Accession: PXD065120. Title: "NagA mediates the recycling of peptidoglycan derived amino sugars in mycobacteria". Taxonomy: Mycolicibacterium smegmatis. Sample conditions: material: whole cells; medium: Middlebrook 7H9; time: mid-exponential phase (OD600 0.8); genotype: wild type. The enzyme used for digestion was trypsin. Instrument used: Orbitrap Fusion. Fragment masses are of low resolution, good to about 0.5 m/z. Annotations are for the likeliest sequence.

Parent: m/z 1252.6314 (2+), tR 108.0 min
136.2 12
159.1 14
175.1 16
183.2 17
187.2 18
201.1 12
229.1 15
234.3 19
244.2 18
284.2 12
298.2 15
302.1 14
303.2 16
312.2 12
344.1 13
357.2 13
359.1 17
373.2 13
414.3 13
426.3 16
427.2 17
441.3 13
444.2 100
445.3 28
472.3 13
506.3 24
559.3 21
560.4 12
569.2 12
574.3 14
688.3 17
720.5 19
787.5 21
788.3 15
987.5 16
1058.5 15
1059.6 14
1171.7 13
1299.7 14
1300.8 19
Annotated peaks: 159.1 is Imm-W | 187.2 is a2+ | 234.3 is y2+ | 344.1 is b3-H2O+ | 426.3 is y4-H2O+ | 427.2 is y4-NH3+ | 444.2 is y4+ | 445.3 is y4+ isotope | 559.3 is y5+ | 688.3 is y6+ | 787.5 is y7+ | 987.5 is y9+ | 1058.5 is y10+ | 1171.7 is y11+ | 1299.7 is y13+
Candidates, best first:
* LTFGGEDIGWEGALATVVEDPLSK: 90%
Modifications: none
Formula: C113H174N26O38
Precursor error: +0.0 ppm
Organism: Mycolicibacterium smegmatis
Precursor neutral mass: 2503.248 Da